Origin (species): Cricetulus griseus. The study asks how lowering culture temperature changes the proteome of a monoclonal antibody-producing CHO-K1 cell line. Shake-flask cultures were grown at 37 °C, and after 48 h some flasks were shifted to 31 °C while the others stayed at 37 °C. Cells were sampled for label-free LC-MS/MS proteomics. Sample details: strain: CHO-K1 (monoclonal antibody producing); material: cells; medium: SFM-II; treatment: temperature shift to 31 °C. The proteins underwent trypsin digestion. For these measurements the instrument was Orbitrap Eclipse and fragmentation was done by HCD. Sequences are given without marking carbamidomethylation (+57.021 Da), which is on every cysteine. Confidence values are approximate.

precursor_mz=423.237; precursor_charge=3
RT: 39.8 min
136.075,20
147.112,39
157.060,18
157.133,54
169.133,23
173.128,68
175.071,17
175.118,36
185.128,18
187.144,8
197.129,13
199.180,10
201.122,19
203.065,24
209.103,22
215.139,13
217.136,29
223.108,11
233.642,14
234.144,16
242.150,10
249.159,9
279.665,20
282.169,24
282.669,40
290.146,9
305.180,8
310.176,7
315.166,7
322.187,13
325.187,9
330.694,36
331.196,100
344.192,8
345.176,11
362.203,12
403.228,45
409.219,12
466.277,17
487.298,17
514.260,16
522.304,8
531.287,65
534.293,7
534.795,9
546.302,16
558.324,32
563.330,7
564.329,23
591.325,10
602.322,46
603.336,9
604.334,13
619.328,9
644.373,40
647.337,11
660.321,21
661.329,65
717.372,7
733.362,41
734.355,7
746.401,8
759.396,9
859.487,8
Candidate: SLAHLSTPVQSK
Posterior probability: 99%
Modifications: none
Calculated mass: 1266.6932 Da
Matched intensity: 23%
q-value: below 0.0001
Precursor neutral mass: 1266.689 Da
Matched peaks:
y1: 147.112
y2: 234.144
y3: 362.203
y5: 558.324
y5²⁺: 279.665
y7: 746.401
y8: 859.487
y10²⁺: 534.293
b2: 201.122
b4: 409.219
b5: 522.304
y3-H2O: 344.192
y3-NH3: 345.176
b6-H2O: 591.325
a2: 173.128
int(VQS): 315.166
int(LAH): 322.187
int(PVQ): 325.187
y10²⁺ isotope: 534.795